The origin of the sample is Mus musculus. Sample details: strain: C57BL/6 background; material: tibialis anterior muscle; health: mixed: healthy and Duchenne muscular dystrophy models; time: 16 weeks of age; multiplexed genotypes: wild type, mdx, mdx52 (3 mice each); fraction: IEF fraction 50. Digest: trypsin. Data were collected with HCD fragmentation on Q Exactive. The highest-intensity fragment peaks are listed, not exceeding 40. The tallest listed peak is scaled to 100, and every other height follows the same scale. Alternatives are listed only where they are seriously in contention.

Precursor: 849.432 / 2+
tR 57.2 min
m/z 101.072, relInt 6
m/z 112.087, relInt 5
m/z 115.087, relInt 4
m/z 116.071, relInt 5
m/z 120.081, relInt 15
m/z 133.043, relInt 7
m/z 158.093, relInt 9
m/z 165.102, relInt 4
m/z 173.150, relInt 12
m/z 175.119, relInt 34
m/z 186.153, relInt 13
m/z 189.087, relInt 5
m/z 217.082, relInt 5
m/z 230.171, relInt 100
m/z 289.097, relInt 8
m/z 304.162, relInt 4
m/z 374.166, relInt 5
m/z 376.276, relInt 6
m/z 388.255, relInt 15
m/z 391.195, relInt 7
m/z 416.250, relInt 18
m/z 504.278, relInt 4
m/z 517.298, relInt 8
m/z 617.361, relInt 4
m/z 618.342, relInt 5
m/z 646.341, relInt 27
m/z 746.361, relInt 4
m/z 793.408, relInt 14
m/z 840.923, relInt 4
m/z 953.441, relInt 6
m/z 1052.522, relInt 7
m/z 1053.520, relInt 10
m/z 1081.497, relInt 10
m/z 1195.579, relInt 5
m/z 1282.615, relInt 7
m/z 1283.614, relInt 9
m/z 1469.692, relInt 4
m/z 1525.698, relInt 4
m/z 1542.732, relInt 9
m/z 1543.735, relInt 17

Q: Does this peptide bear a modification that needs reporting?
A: Yes, list a TMT 6/10/11-plex tag on the N-terminus and carbamidomethylation on C5.

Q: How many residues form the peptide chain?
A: 11 residues long.

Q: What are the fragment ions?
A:
y1 +R	175.119
y2 +E	304.162
y3 +S	391.195
y4 +L	504.278
y5 +L	617.361
y8 +FC(+57.02)Q	1052.522
y10 +TE	1282.615
b1 +(+229.16)-W	416.250
b2 +T	517.298
b3 +E	646.341
b4 +F	793.408
b5 +C(+57.02)	953.441
b6 +Q	1081.497
y1-NH3	158.093
y3-NH3	374.166
a1	388.255
a3	618.342
parent-NH3²⁺	840.923
internal SE-CO	189.087
internal SE	217.082
internal C(+57.02)Q	289.097
immonium Q	101.072
immonium R-NH3	112.087
immonium F	120.081
immonium C(cam)	133.043
intact tag	230.171
y10 iso1	1283.614

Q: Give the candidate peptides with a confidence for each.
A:
#1 (+229.16)-WTEFC(+57.02)QLLSER	near certain, 99%

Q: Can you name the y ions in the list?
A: y1, y2, y3, y4, y5, y8 and y10.

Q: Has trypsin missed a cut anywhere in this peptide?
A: Missed sites: 0.